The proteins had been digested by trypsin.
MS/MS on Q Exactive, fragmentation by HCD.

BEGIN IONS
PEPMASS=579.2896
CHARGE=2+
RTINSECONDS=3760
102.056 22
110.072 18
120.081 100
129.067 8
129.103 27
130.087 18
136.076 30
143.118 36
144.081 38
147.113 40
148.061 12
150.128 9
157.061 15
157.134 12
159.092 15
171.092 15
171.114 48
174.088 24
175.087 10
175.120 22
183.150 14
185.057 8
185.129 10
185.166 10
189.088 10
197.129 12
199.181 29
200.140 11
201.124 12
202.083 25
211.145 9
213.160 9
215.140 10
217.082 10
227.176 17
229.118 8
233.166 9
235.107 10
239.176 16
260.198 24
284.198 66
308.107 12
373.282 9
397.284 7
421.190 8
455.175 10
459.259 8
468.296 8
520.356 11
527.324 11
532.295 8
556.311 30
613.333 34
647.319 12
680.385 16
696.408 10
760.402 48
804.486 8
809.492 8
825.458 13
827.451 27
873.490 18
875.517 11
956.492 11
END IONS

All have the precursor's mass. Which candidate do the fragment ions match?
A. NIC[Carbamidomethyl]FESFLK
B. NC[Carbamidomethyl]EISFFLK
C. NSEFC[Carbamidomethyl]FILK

NSEFC[Carbamidomethyl]FILK, labeled C.

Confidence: 99%
What each peak is: imm(F) = 120.081; y1 = 147.113; y6 = 827.451; y1-H2O = 129.103; b2 = 202.083; y2 = 260.198; a2 = 174.088; imm(E) = 102.056; y1-NH3 = 130.087; y5 = 680.385; y4 = 520.356; y7 = 956.492; internal FC[Carbamidomethyl]F = 455.175; y3 = 373.282; internal C[Carbamidomethyl]FI = 421.190; b2-NH3 = 185.057